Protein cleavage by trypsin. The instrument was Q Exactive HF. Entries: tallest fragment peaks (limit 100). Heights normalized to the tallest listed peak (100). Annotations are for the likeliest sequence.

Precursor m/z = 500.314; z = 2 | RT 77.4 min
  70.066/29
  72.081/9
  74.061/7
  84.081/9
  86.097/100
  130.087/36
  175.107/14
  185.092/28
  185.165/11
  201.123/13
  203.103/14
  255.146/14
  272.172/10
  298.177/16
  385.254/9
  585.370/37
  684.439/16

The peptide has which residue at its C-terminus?
Arginine (R).

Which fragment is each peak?
y2 +PR 272.172; y3 +L 385.254; y5 +SL 585.370; y6 +V 684.439; b2 +TT 203.103; y2-NH3 255.146; b2-H2O 185.092; b3-H2O 298.177; a1 74.061; a2 175.107; int(SL) 201.123; imm P 70.066; imm V 72.081; imm L/I 86.097

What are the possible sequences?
{"TTLVSLLPR": "85%", "TTLVSLIPR": "15%"}